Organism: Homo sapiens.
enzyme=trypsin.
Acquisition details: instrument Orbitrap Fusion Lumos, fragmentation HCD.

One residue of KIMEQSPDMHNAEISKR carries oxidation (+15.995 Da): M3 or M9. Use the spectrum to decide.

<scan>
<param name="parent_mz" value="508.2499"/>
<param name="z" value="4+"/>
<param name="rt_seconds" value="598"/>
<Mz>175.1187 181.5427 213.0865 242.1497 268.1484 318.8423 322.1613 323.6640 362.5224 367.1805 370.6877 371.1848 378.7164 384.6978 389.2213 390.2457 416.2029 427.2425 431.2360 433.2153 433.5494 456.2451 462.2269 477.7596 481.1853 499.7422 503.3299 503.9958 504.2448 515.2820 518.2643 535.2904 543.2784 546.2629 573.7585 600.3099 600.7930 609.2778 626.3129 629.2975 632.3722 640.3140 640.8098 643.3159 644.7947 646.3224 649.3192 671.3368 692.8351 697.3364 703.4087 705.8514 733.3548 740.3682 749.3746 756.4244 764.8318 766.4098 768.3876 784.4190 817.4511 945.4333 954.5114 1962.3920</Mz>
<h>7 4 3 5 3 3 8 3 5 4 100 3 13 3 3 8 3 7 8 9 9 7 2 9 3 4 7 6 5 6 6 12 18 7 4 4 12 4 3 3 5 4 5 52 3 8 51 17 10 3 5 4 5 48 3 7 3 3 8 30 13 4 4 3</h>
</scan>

Evidence: y9²⁺ at 543.2784, y10²⁺ at 600.7930 and y11²⁺ at 649.3192. Fits M3. Does not fit M9. The modification is placed on M3, which gives KIM[Oxidation]EQSPDMHNAEISKR.

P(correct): 0.99
Peak assignments: 175.1187 y1 | 390.2457 y3 | 503.3299 y4 | 632.3722 y5 | 703.4087 y6 | 817.4511 y7 | 954.5114 y8 | 477.7596 y8²⁺ | 318.8423 y8³⁺ | 543.2784 y9²⁺ | 362.5224 y9³⁺ | 600.7930 y10²⁺ | 649.3192 y11²⁺ | 433.2153 y11³⁺ | 692.8351 y12²⁺ | 462.2269 y12³⁺ | 389.2213 b3 | 518.2643 b4 | 646.3224 b5 | 323.6640 b5²⁺ | 733.3548 b6 | 367.1805 b6²⁺ | 945.4333 b8 | 640.3140 y11-H2O²⁺ | 640.8098 y11-NH3²⁺ | 629.2975 b5-NH3 | 766.4098 b7-CH4SO | 503.9958 prec-NH3⁴⁺ | 481.1853 internal PDMH | 433.5494 y11³⁺+i | 504.2448 prec-NH3⁴⁺+i